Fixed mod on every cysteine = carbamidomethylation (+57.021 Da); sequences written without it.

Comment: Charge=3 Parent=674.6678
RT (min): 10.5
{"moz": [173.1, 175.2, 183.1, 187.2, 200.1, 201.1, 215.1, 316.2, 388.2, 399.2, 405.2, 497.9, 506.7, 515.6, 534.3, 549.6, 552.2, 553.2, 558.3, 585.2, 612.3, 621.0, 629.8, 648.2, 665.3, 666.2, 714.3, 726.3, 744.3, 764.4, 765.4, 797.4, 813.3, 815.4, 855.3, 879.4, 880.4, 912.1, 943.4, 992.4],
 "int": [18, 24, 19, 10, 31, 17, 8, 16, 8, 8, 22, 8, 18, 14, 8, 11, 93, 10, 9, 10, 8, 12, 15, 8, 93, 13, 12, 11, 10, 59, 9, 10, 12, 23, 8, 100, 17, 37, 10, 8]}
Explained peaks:
175.2,y1
183.1,b2-17
200.1,b2
215.1,b4^2+
388.2,y3-17
405.2,y3
515.6,b9^2+
534.3,y4-18
552.2,y4
553.2,y4 M+1
585.2,b5
621.0,b11-18^2+
629.8,b11^2+
648.2,y5-17
665.3,y5
666.2,y5 M+1
714.3,b6
764.4,y6
765.4,y6 M+1
797.4,y13^2+ or b7-18
815.4,b7
855.3,y14^2+
879.4,y7
880.4,y7 M+1
912.1,y15^2+
943.4,b8
992.4,y8
Assignment: AQNDRETQSLDVIFTER
Estimated confidence: 99%
Modified residues: none; Calculated mass: 2020.9814 Da; Mass error: +0.1 ppm; Intensity explained: 81%; Bond coverage: 14 of 16; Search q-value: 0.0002; Neutral mass: 2020.982 Da

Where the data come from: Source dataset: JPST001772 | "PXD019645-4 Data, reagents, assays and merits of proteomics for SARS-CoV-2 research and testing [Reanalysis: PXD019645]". The protease here was trypsin. The spectra were recorded on Orbitrap Fusion Lumos. Expect fragment mass errors of up to 0.5 m/z.